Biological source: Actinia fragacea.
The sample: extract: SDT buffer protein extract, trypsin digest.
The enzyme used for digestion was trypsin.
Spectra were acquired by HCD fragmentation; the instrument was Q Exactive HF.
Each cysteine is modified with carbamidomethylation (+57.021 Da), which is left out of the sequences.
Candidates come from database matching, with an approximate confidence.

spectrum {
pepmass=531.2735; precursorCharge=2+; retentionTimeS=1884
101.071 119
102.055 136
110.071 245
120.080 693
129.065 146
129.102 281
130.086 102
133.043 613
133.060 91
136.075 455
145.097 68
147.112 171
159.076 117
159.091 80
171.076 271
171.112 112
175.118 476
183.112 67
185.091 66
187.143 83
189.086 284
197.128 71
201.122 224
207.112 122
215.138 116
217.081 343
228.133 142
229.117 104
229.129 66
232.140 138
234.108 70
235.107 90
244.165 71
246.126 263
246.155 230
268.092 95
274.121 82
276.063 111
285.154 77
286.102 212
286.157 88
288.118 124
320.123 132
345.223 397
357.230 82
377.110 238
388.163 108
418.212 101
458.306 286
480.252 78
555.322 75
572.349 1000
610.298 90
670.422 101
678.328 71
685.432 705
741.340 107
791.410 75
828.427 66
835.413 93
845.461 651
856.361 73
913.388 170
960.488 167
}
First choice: TDCLNIVAR, probability 99%
Chemical formula: C43H76N14O15S
Theoretical neutral mass: 1060.5335 Da
Error: -1.0 ppm
Intensity explained: 51%
Bond coverage: 8 of 8
Assigned peaks: 572.349: y5 | 685.432: y6 | 845.461: y7 | 133.043: immonium C(cam) | 175.118: y1 | 345.223: y3 | 217.081: b2 | 458.306: y4 | 189.086: a2 | 246.126: int. CL-CO | 377.110: b3 | 246.155: y2 | 960.488: y8 | 228.133: int. LN | 171.112: int. VA | 276.063: int. DC | 388.163: int. CLN | 274.121: int. CL | 555.322: y5-NH3 | 229.129: y2-NH3